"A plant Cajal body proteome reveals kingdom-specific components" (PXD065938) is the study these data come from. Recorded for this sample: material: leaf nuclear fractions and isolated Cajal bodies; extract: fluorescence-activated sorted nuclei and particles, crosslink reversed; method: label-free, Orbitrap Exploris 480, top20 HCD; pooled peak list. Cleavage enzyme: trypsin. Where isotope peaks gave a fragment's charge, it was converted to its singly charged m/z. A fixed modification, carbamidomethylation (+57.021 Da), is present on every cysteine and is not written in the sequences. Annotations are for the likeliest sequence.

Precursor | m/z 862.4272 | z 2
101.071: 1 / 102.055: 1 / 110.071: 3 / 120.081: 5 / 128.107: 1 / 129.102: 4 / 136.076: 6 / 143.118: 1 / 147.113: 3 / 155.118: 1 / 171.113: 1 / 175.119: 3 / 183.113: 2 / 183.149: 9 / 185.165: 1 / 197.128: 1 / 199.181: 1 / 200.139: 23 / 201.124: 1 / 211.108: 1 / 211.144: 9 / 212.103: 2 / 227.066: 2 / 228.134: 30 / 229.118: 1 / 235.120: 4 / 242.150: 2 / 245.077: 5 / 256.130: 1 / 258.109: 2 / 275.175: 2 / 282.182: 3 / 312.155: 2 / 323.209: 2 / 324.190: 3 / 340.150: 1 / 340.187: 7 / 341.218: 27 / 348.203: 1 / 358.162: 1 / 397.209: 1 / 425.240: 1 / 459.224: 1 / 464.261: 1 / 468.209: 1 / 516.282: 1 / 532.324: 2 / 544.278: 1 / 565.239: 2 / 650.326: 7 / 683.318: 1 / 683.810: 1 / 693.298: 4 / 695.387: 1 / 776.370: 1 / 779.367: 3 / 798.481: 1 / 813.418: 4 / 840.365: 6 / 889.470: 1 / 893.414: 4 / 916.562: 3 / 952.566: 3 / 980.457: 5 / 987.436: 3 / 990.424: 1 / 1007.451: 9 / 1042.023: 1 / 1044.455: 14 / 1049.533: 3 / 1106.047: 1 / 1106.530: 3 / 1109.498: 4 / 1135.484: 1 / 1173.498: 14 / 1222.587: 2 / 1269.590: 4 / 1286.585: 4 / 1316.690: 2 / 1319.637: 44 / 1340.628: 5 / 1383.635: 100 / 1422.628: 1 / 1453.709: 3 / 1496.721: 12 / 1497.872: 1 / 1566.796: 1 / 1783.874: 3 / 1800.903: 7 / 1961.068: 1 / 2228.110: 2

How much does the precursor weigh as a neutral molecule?
From (m/z − 1.00728) × 2 we get 1722.840 Da.

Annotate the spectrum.
175.12 y1, 565.24 y4, 693.30 y5, 840.37 y6, 987.44 y7, 1044.46 y8, 1173.50 y9, 1286.59 y10, 1383.64 y11, 1496.72 y12, 228.13 b2, 341.22 b3, 776.37 y6-CH4SO, 980.46 y8-CH4SO, 1109.50 y9-CH4SO, 1222.59 y10-CH4SO, 1319.64 y11-CH4SO, 683.32 y11-H2O²⁺, 683.81 y11-NH3²⁺, 211.11 b2-NH3, 323.21 b3-H2O, 324.19 b3-NH3, 200.14 a2, 183.15 int LP-CO, 211.14 int LP, 258.11 int QE, 340.19 int PLE, 397.21 int PLEG, 544.28 int PLEGF, 101.07 imm(Q), 102.06 imm(E), 120.08 imm(F)

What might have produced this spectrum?
1. NLLPLEGFFQEM(ox)NR - almost certain

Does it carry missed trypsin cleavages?
There are none.

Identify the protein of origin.
CHD3-type chromatin-remodeling factor PICKLE (LOC104222182, A0A1U7WBS2, Nicotiana sylvestris), residues 1340 to 1353; it is shared, with other genes numbering 1.